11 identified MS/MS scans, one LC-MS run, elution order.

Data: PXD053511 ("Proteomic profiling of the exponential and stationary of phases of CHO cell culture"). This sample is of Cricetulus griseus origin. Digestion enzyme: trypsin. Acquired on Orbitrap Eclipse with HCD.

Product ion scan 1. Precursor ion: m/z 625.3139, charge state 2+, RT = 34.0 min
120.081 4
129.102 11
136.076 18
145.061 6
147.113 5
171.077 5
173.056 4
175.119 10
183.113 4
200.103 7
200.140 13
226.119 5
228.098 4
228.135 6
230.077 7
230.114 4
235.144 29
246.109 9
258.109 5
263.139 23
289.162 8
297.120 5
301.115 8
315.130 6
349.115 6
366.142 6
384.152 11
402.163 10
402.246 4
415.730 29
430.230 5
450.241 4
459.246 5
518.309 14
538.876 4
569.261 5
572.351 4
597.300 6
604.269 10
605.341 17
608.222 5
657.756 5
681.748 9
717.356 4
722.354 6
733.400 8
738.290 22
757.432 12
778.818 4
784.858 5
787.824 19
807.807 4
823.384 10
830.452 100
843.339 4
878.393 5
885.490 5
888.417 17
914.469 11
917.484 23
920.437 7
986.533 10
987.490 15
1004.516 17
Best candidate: SGTSSPQSPVFR
Confidence in the match: 99%
Error: +2.7 ppm; Backbone bonds with an ion: 8 of 11
What each peak is:
120.081	Imm-F
145.061	b(2)
175.119	y(1)
226.119	internal PQ
228.098	b(3)-H2O
246.109	b(3)
315.130	b(4)-H2O
402.163	b(5)-H2O
415.730	y(7)^2
450.241	y(8)-H2O^2
459.246	y(8)^2
518.309	y(4)
605.341	y(5)
733.400	y(6)
830.452	y(7)
917.484	y(8)
987.490	y(9)-NH3
1004.516	y(9)

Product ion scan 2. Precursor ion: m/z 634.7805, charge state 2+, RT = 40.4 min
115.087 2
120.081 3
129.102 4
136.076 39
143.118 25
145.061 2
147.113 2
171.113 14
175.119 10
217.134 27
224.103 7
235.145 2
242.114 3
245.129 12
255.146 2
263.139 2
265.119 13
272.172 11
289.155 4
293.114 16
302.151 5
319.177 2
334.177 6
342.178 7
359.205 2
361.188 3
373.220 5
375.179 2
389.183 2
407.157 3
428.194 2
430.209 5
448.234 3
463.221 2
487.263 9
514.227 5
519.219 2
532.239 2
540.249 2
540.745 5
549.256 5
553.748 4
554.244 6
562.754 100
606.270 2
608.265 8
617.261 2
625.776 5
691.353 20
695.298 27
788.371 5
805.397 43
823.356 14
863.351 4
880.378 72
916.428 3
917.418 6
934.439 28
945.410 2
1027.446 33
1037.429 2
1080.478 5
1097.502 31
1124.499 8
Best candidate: GSPFGQSC[+57.0215]C[+57.0215]LR
Confidence in the match: 99%
Error: +2.1 ppm; Backbone bonds with an ion: 9 of 10
What each peak is:
120.081	Imm-F
145.061	b(2)
175.119	y(1)
217.134	internal PF-CO
224.103	b(3)-H2O
242.114	b(3)
245.129	internal PF
302.151	internal PFG
361.188	a(4)
389.183	b(4)
428.194	b(5)-H2O
430.209	internal PFGQ
448.234	y(3)
514.227	y(8)^2
553.748	y(9)-H2O^2
554.244	y(9)-NH3^2
562.754	y(9)^2
606.270	y(10)^2
608.265	y(4)
625.776	precursor-H2O^2
695.298	y(5)
823.356	y(6)
863.351	y(7)-NH3
880.378	y(7)
1027.446	y(8)
1124.499	y(9)
Probable second peptide in the scan: AVYENGFNTPR (2+, m/z 634.31): b(2) 171.113, y(2) 272.172, b(3) 334.177, y(3) 373.220, b(4) 463.221, y(4) 487.263, y(6) 691.353, y(7) 805.397, y(8) 934.439, y(9) 1097.502

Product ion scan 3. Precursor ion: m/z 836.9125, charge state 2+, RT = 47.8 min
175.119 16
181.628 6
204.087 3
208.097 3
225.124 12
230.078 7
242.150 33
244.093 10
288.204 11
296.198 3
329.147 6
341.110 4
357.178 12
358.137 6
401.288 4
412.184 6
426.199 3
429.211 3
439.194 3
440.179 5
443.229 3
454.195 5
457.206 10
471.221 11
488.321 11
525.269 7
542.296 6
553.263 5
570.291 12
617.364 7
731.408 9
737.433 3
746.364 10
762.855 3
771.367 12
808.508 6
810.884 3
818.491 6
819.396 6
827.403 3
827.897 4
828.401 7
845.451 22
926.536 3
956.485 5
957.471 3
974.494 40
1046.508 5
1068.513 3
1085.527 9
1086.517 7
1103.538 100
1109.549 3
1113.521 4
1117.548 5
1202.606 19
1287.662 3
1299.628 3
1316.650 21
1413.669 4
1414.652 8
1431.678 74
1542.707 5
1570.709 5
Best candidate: IQDNVEENNESILR
Confidence in the match: 99%
Error: +2.4 ppm; Backbone bonds with an ion: 12 of 13
What each peak is:
175.119	y(1)
225.124	b(2)-NH3
230.078	internal DN
242.150	b(2)
244.093	internal QD
288.204	y(2)
329.147	internal DNV
357.178	b(3)
358.137	internal QDN
401.288	y(3)
443.229	a(4)
454.195	b(4)-NH3
457.206	internal QDNV
471.221	b(4)
488.321	y(4)
542.296	a(5)
553.263	b(5)-NH3
570.291	b(5)
617.364	y(5)
731.408	y(6)
771.367	y(13)-H2O^2
828.401	precursor-NH3^2
845.451	y(7)
956.485	y(8)-H2O
957.471	y(8)-NH3
974.494	y(8)
1085.527	y(9)-H2O
1086.517	y(9)-NH3
1103.538	y(9)
1202.606	y(10)
1299.628	y(11)-NH3
1316.650	y(11)
1413.669	y(12)-H2O
1414.652	y(12)-NH3
1431.678	y(12)
1542.707	y(13)-NH3

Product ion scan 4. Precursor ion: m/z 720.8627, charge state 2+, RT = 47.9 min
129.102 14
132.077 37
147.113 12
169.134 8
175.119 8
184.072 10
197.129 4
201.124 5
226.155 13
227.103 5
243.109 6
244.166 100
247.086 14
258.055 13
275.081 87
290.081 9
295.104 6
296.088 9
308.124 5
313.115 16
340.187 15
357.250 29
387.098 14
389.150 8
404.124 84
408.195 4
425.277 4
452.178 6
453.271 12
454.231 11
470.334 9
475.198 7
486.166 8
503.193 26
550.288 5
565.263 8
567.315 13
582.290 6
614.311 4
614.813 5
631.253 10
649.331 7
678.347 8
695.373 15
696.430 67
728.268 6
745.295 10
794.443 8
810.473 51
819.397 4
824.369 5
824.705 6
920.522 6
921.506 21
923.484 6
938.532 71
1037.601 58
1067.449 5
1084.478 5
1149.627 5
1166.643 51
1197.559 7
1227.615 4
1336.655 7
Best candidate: NC[+57.0215]EVQNPELLPK
Confidence in the match: 99%
Error: +2.1 ppm; Backbone bonds with an ion: 9 of 11
What each peak is:
129.102	y(1)-H2O
147.113	y(1)
226.155	y(2)-H2O
227.103	internal PE
243.109	internal QN
244.166	y(2)
247.086	a(2)
258.055	b(2)-NH3
275.081	b(2)
290.081	internal C[+57.0215]E
340.187	internal PEL
357.250	y(3)
387.098	b(3)-NH3
389.150	internal C[+57.0215]EV
404.124	b(3)
453.271	internal PELL
454.231	internal NPEL
470.334	y(4)
475.198	a(4)
486.166	b(4)-NH3
503.193	b(4)
631.253	b(5)
696.430	y(6)
728.268	b(6)-NH3
745.295	b(6)
810.473	y(7)
920.522	y(8)-H2O
921.506	y(8)-NH3
938.532	y(8)
1037.601	y(9)
1067.449	b(9)-NH3
1084.478	b(9)
1149.627	y(10)-NH3
1166.643	y(10)
1197.559	b(10)

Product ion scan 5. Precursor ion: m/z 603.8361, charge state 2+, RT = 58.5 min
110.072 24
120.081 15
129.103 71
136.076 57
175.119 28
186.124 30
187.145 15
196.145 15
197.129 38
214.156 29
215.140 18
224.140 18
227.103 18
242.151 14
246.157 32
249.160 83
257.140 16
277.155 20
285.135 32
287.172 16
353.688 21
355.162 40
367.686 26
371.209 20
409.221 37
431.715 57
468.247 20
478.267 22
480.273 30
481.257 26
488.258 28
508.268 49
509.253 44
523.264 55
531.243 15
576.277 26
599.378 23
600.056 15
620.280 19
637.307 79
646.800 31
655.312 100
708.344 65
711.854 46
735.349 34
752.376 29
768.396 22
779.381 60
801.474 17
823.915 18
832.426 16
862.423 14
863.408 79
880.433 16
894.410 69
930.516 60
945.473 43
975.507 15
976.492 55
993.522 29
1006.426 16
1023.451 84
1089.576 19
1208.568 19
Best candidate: YIETTPLEIK
Confidence in the match: 90%
Error: +2.7 ppm; Backbone bonds with an ion: 3 of 9
What each peak is:
129.103	y(1)-H2O
136.076	Imm-Y
249.160	a(2)
277.155	b(2)
599.378	y(5)
801.474	y(7)
930.516	y(8)
Probable second peptide in the scan: QLFHPEQLITGKEDAANNYAR (4+, m/z 604.56): y(1) 175.119, b(2) 242.151, y(2) 246.157, y(3) 409.221, y(4) 523.264, y(5) 637.307, y(6) 708.344, b(6) 752.376, y(7) 779.381, b(7) 880.433, y(8) 894.410, y(9) 1023.451, y(11) 1208.568

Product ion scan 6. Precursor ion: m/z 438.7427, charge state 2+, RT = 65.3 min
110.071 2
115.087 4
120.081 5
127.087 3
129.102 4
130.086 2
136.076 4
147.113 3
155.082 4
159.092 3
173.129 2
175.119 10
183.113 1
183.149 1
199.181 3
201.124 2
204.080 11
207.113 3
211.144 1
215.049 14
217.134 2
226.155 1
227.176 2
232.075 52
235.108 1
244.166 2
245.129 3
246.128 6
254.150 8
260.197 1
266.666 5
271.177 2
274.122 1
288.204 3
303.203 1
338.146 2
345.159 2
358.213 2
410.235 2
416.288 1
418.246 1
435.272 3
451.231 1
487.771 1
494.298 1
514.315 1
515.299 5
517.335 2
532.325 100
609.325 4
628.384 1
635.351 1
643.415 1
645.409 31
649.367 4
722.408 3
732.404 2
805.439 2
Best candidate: AC[+57.0215]IPFLR
Confidence in the match: 99%
Error: +2.4 ppm; Backbone bonds with an ion: 6 of 6
What each peak is:
120.081	Imm-F
175.119	y(1)
183.149	internal IP-CO
204.080	a(2)
211.144	internal IP
217.134	internal PF-CO
232.075	b(2)
245.129	internal PF
246.128	internal C[+57.0215]I-CO
266.666	y(4)^2
271.177	y(2)-NH3
274.122	internal C[+57.0215]I
288.204	y(2)
345.159	b(3)
358.213	internal IPF
418.246	y(3)-NH3
435.272	y(3)
514.315	y(4)-H2O
515.299	y(4)-NH3
532.325	y(4)
628.384	y(5)-NH3
645.409	y(5)
805.439	y(6)

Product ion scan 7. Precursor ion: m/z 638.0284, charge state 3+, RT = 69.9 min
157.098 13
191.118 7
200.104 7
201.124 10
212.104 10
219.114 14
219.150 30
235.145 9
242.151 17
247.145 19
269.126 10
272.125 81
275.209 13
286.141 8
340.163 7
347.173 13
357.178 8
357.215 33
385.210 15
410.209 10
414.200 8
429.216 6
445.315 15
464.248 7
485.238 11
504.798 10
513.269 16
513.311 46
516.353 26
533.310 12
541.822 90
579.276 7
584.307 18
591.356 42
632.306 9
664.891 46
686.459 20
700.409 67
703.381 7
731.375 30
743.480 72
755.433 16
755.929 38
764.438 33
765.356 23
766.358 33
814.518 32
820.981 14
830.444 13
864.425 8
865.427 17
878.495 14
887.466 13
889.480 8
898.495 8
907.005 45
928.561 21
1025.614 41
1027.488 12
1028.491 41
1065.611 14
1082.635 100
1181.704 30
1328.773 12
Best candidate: VGDLQAFVGPNAGGIAGLKK
Confidence in the match: 99%
Error: +2.9 ppm; Backbone bonds with an ion: 16 of 19
What each peak is:
157.098	b(2)
191.118	internal AF-CO
200.104	internal QA
212.104	internal PN
219.114	internal AF
219.150	internal FV-CO
242.151	internal LQ
247.145	internal FV
269.126	internal GPN
272.125	b(3)
275.209	y(2)
286.141	internal GDL
340.163	internal GPNA
347.173	internal QAF
357.178	internal DLQ
357.215	a(4)
385.210	b(4)
414.200	internal GDLQ
445.315	y(4)
504.798	y(11)-NH3^2
513.269	b(5)
513.311	y(11)^2
516.353	y(5)
533.310	y(12)-NH3^2
541.822	y(12)^2
584.307	b(6)
591.356	y(13)^2
664.891	y(14)^2
686.459	y(7)
700.409	y(15)^2
703.381	a(7)
731.375	b(7)
743.480	y(8)
755.929	y(16)-NH3^2
764.438	y(16)^2
814.518	y(9)
820.981	y(17)^2
830.444	b(8)
878.495	y(18)^2
887.466	b(9)
898.495	y(19)-NH3^2
907.005	y(19)^2
928.561	y(10)
1025.614	y(11)
1065.611	y(12)-NH3
1082.635	y(12)
1181.704	y(13)
1328.773	y(14)

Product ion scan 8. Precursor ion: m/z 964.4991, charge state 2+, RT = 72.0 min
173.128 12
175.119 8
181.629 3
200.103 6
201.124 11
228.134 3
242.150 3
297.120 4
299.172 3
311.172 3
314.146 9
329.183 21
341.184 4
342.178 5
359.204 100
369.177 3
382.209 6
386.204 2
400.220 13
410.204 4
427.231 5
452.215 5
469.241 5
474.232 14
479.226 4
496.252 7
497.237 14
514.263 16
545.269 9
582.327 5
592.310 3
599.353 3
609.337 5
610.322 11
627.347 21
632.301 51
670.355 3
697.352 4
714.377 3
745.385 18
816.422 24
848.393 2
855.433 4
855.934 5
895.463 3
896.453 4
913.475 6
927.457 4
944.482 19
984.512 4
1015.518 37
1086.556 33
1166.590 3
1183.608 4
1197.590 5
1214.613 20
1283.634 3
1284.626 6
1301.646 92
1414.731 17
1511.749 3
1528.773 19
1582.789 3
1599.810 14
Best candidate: SLQANISQAAQAISADPSR
Confidence in the match: 99%
Error: +4.0 ppm; Backbone bonds with an ion: 16 of 18
What each peak is:
173.128	a(2)
175.119	y(1)
200.103	internal QA
201.124	b(2)
228.134	internal NI
242.150	internal LQ
299.172	internal ANI
311.172	b(3)-H2O
314.146	internal QAN
329.183	b(3)
342.178	y(3)-NH3
359.204	y(3)
382.209	b(4)-H2O
386.204	internal ANIS
400.220	b(4)
427.231	internal LQAN
474.232	y(4)
496.252	b(5)-H2O
497.237	b(5)-NH3
514.263	b(5)
545.269	y(5)
599.353	a(6)
609.337	b(6)-H2O
610.322	b(6)-NH3
627.347	b(6)
632.301	y(6)
697.352	b(7)-NH3
714.377	b(7)
745.385	y(7)
816.422	y(8)
855.433	y(17)-H2O^2
855.934	y(17)-H2O^2 M+1
895.463	b(9)-H2O
896.453	b(9)-NH3
913.475	b(9)
927.457	y(9)-NH3
944.482	y(9)
984.512	b(10)
1015.518	y(10)
1086.556	y(11)
1166.590	b(12)-NH3
1183.608	b(12)
1197.590	y(12)-NH3
1214.613	y(12)
1283.634	y(13)-H2O
1284.626	y(13)-NH3
1301.646	y(13)
1414.731	y(14)
1511.749	y(15)-NH3
1528.773	y(15)
1582.789	y(16)-NH3
1599.810	y(16)

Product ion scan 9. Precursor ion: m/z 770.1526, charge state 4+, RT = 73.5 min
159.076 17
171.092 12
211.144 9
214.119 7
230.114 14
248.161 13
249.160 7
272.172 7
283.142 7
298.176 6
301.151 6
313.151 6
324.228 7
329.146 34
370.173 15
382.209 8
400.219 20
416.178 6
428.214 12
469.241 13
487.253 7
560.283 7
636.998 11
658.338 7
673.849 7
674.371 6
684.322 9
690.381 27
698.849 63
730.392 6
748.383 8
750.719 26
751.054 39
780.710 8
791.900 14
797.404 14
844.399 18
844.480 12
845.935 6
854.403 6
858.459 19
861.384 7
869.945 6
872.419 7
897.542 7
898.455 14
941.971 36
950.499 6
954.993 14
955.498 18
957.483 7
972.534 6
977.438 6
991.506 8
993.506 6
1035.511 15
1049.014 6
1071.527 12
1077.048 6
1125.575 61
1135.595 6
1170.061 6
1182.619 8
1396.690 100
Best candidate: TGATSSPLLPPDHIPKPSGAEQVLEFSSSK
Confidence in the match: 90%
Error: +3.1 ppm; Backbone bonds with an ion: 8 of 29
What each peak is:
159.076	b(2)
230.114	b(3)
313.151	b(4)-H2O
684.322	y(6)
750.719	y(21)^3
751.054	y(21)^3 M+1
797.404	y(7)
845.935	y(16)^2
858.459	y(24)^3
1077.048	y(20)^2
1125.575	y(21)^2
Probable second peptide in the scan: GGVDVSGGVSVPDINLGEGHMSVK (3+, m/z 770.72): b(3) 214.119, b(4) 329.146, b(5) 428.214, y(6) 658.338, y(8) 844.399, y(9) 957.483, y(10) 1071.527, y(13) 1396.690

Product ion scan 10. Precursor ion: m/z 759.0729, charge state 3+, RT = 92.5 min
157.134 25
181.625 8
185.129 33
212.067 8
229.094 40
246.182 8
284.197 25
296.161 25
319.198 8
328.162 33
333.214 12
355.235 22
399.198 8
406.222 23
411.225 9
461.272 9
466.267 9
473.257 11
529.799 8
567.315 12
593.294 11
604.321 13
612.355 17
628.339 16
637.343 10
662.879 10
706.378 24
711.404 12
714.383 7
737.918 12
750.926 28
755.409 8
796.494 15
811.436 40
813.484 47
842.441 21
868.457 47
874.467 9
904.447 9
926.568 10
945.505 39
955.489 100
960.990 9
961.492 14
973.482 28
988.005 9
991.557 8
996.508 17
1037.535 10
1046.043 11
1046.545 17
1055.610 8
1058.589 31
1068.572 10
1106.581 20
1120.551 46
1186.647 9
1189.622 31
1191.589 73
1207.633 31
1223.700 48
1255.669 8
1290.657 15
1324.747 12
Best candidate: ALVAIGTHDLDTLSGPFTFTAK
Confidence in the match: 99%
Error: +3.2 ppm; Backbone bonds with an ion: 14 of 21
What each peak is:
157.134	a(2)
185.129	b(2)
284.197	b(3)
319.198	y(3)
355.235	b(4)
406.222	y(7)^2
466.267	y(4)
567.315	y(5)
604.321	b(12)^2
714.383	y(6)
811.436	y(7)
868.457	y(8)
904.447	y(17)^2
955.489	y(9)
960.990	y(18)^2
961.492	y(18)^2 M+1
991.557	b(10)
996.508	y(19)^2
1037.535	y(20)-NH3^2
1046.043	y(20)^2
1046.545	y(20)^2 M+1
1068.572	y(10)
1106.581	b(11)
1189.622	b(12)-H2O
1207.633	b(12)
Probable second peptide in the scan: NNVAFMSYFLQGK (2+, m/z 759.88): b(2) 229.094, b(3) 328.162, b(4) 399.198, y(6) 755.409, y(7) 842.441, y(8) 973.482, y(9) 1120.551, y(10) 1191.589, y(11) 1290.657

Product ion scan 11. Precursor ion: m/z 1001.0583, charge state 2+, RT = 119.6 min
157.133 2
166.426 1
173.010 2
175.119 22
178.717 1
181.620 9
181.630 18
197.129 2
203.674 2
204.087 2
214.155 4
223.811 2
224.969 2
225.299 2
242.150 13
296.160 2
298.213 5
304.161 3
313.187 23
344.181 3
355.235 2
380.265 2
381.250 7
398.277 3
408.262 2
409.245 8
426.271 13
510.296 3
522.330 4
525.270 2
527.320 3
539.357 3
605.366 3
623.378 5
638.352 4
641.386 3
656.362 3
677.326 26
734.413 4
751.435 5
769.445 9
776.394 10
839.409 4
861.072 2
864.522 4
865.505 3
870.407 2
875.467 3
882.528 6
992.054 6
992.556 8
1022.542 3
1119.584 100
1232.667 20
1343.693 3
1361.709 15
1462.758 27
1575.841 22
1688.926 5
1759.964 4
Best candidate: QLAILTELPFVVPFEER
Confidence in the match: 99%
Error: +1.9 ppm; Backbone bonds with an ion: 12 of 16
What each peak is:
175.119	y(1)
197.129	internal VP
214.155	a(2)
242.150	b(2)
296.160	b(3)-NH3
298.213	internal LAI
304.161	y(2)
313.187	b(3)
344.181	internal LTE
398.277	a(4)
408.262	b(4)-H2O
409.245	b(4)-NH3
426.271	b(4)
522.330	b(5)-NH3
539.357	b(5)
623.378	b(6)-NH3
677.326	y(5)
751.435	b(7)-H2O
769.445	b(7)
776.394	y(6)
864.522	b(8)-H2O
865.505	b(8)-NH3
875.467	y(7)
882.528	b(8)
992.054	precursor-H2O^2
992.556	precursor-H2O^2 M+1
1119.584	y(9)
1232.667	y(10)
1343.693	y(11)-H2O
1361.709	y(11)
1462.758	y(12)
1575.841	y(13)
1688.926	y(14)
1759.964	y(15)